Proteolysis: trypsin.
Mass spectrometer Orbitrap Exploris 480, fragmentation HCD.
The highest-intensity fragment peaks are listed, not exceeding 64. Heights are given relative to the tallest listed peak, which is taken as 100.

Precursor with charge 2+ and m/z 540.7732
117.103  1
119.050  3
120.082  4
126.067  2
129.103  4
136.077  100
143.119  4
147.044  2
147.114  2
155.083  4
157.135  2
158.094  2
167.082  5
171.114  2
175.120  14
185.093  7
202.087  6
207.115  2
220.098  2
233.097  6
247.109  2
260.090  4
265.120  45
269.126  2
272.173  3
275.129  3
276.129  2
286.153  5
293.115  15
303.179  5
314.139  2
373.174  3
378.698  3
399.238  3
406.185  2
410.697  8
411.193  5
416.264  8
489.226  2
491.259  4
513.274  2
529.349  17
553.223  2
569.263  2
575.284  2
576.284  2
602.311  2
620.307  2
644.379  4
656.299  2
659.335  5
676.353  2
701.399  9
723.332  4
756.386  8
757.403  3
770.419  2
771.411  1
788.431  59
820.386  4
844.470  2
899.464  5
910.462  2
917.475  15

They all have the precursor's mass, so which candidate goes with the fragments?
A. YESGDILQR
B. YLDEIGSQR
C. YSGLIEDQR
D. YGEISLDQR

(A)

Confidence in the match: near certain, 99%
Identified fragments:
ion	m/z
y(1)	175.120
y(2)	303.179
y(3)	416.264
y(4)	529.349
y(5)	644.379
y(6)	701.399
y(7)	788.431
y(8)	917.475
b(2)	293.115
y(1)-NH3	158.094
y(2)-NH3	286.153
y(3)-NH3	399.238
y(7)-H2O	770.419
y(7)-NH3	771.411
y(8)-H2O	899.464
a(2)	265.120
internal-SGD	260.090
internal-SGDI	373.174
imm. Y	136.077